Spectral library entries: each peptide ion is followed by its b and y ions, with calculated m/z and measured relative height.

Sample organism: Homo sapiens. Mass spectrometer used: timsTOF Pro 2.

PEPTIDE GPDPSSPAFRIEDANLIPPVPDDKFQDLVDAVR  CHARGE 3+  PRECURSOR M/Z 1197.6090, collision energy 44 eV
345.224 = 35 "y3"
595.830 = 15 "y10++"
672.404 = 34 "y6"
777.863 = 32 "b15++"
905.970 = 65 "y16++"
1369.638 = 100 "b13"
1517.759 = 32 "y13"

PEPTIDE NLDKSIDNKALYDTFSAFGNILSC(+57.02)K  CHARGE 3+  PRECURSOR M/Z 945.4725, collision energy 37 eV
394.175 = 21 "y3"
507.260 = 42 "y4"
514.772 = 100 "b9++"
558.288 = 27 "b5"
606.833 = 81 "b11++"
671.372 = 21 "b6"
688.364 = 42 "b12++"
791.408 = 24 "y7"
938.476 = 10 "y8"
1009.514 = 10 "y9"
1022.505 = 23 "b18++"
1051.016 = 9 "b19++"
1096.546 = 25 "y10"
1099.574 = 61 "b10"
1139.065 = 9 "y20++"
1243.614 = 9 "y11"
1344.652 = 35 "b24++"

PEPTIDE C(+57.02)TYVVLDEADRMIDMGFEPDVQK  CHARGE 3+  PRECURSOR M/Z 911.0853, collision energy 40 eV
262.086 = 21 "b2"
275.171 = 21 "y2"
374.240 = 42 "y3"
425.149 = 49 "b3"
489.267 = 12 "y4"
524.217 = 45 "b4"
586.320 = 71 "y5"
623.286 = 44 "b5"
715.362 = 46 "y6"
736.370 = 13 "b6"
783.376 = 41 "y13++"
862.430 = 34 "y7"
876.408 = 61 "y15++"
919.452 = 11 "y8"
998.443 = 100 "y17++"
1050.492 = 43 "y9"
1054.985 = 12 "y18++"
1104.519 = 43 "y19++"
1154.053 = 20 "y20++"
1165.519 = 23 "y10"
1166.503 = 11 "b10"
1235.585 = 9 "y21++"
1322.604 = 20 "b11"
1409.644 = 11 "y12"

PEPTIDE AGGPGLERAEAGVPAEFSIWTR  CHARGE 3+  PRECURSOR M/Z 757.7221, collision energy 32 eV
276.167 = 11 "y2"
283.140 = 20 "b4"
340.162 = 9 "b5"
405.217 = 7 "b9++"
453.246 = 5 "b6"
462.246 = 6 "y3"
469.738 = 7 "b10++"
469.740 = 5 "y7++"
505.257 = 4 "b11++"
505.259 = 8 "y8++"
533.767 = 46 "b12++"
553.785 = 100 "y9++"
575.330 = 13 "y4"
583.302 = 39 "b13++"
603.319 = 14 "y10++"
631.828 = 9 "b14++"
631.830 = 2 "y11++"
662.362 = 17 "y5"
667.349 = 5 "y12++"
738.389 = 12 "b8"
809.426 = 19 "b9"
809.430 = 13 "y6"
848.918 = 5 "b18++"
909.960 = 5 "y16++"
938.469 = 17 "b10"
938.473 = 3 "y7"
1009.506 = 16 "b11"
1009.510 = 21 "y8"
1066.528 = 18 "b12"
1106.563 = 50 "y9"
1165.596 = 44 "b13"
1262.649 = 2 "b14"
1262.653 = 5 "y11"
1462.729 = 2 "y13"

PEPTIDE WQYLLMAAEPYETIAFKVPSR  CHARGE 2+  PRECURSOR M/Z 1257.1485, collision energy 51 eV
359.204 = 24 "y3"
458.272 = 100 "y4"
586.367 = 95 "y5"
591.293 = 26 "b4"
1018.604 = 24 "y9"
1106.534 = 24 "b9"
1407.763 = 79 "y12"

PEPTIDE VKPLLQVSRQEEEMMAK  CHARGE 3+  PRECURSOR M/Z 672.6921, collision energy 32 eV
228.171 = 92 "b2"
349.190 = 25 "y3"
480.231 = 11 "y4"
609.273 = 52 "y5"
619.779 = 52 "y10++"
669.313 = 49 "y11++"
733.342 = 28 "y12++"
738.316 = 12 "y6"
789.884 = 29 "y13++"
846.426 = 34 "y14++"
894.953 = 100 "y15++"
959.000 = 58 "y16++"
1151.518 = 11 "y9"
1238.550 = 25 "y10"
1337.619 = 16 "y11"

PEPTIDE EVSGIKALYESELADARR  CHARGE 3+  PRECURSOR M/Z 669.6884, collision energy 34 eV
201.632 = 45 "y3++"
351.206 = 48 "y6++"
402.257 = 100 "y3"
415.728 = 59 "y7++"
459.244 = 82 "y8++"
517.284 = 77 "y4"
523.765 = 40 "y9++"
588.321 = 44 "y5"
605.297 = 89 "y10++"
661.839 = 60 "y11++"
685.388 = 11 "b7"
697.357 = 63 "y12++"
761.405 = 62 "y13++"
817.947 = 71 "y14++"
846.457 = 36 "y15++"
889.973 = 68 "y16++"
961.535 = 45 "b9"
1177.610 = 11 "b11"
1209.586 = 24 "y10"
1605.801 = 24 "b15"